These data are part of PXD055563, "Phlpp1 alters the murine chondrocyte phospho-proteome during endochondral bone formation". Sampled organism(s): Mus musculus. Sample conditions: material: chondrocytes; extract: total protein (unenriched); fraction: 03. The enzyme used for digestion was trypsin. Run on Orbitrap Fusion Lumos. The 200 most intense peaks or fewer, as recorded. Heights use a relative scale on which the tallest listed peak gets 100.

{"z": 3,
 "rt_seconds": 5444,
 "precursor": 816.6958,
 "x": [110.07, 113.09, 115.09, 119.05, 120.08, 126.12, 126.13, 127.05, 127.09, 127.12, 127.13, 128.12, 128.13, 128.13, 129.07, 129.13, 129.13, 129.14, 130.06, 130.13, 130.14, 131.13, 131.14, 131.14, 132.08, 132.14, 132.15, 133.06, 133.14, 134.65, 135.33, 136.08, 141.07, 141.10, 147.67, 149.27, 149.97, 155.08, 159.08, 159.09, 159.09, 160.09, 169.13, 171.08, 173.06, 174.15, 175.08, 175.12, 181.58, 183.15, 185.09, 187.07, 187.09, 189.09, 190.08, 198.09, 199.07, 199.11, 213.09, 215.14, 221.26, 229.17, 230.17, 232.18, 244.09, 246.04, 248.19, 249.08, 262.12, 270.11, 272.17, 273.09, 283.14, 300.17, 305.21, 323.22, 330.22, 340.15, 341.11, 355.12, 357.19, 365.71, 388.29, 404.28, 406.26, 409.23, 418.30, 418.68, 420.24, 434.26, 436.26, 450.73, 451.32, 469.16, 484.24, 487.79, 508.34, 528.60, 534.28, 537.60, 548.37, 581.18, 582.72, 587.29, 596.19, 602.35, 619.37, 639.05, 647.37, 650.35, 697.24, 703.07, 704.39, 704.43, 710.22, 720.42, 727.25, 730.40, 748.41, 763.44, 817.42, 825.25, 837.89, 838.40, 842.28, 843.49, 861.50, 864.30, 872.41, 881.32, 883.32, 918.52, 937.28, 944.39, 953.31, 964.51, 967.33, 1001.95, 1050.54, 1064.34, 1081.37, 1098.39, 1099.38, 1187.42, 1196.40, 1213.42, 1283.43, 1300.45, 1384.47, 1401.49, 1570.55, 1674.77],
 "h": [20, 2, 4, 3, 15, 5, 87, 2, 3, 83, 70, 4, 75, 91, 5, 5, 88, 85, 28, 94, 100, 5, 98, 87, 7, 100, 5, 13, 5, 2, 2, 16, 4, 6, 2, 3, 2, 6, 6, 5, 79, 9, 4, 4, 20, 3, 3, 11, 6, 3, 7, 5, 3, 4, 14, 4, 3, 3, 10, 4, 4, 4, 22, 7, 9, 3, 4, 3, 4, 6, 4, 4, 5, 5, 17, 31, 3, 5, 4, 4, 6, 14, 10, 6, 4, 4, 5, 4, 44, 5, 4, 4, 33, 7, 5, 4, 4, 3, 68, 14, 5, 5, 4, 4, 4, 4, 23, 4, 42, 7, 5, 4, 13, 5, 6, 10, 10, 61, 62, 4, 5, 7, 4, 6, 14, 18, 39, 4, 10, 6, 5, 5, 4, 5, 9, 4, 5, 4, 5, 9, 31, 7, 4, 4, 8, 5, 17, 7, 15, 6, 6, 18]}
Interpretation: (+304.21)-DNLTLWTSDQQDEEAGEGN with a sodium ion in place of a proton (+21.982 Da); the site is not settled
Probability correct: 90%
Source protein: 14-3-3 protein eta (Ywhah, P68510); Protein positions: 228-246
Fragment assignments: [(126.12, "reporter ion"), (126.13, "reporter ion"), (127.12, "reporter ion"), (127.13, "reporter ion"), (128.12, "reporter ion"), (128.13, "reporter ion"), (128.13, "reporter ion"), (129.07, "int(AG)"), (129.13, "reporter ion"), (129.13, "reporter ion"), (129.14, "reporter ion"), (130.13, "reporter ion"), (130.14, "reporter ion"), (131.13, "reporter ion"), (131.14, "reporter ion"), (131.14, "reporter ion"), (132.14, "reporter ion"), (132.15, "reporter ion"), (133.14, "reporter ion"), (159.09, "W immonium"), (160.09, "W immonium 13C"), (171.08, "int(TS-H2O)"), (173.06, "y2-NH3"), (189.09, "int(TS)"), (190.08, "y2"), (215.14, "int(LT)"), (244.09, "int(DQ)"), (272.17, "int(LW-CO)"), (300.17, "int(LW)"), (305.21, "tag ion"), (341.11, "y3"), (420.24, "b1"), (469.16, "y5"), (534.28, "b2"), (581.18, "y6-NH3"), (619.37, "a3"), (647.37, "b3"), (710.22, "y7-NH3"), (720.42, "a4"), (727.25, "y7"), (730.40, "b4-H2O"), (748.41, "b4"), (825.25, "y8-NH3"), (842.28, "y8"), (843.49, "b5-H2O"), (861.50, "b5"), (953.31, "y9-NH3"), (1081.37, "y10-NH3"), (1098.39, "y10"), (1196.40, "y11-NH3"), (1213.42, "y11"), (1283.43, "y12-NH3"), (1300.45, "y12"), (1384.47, "y13-NH3"), (1401.49, "y13"), (1570.55, "y14-NH3")]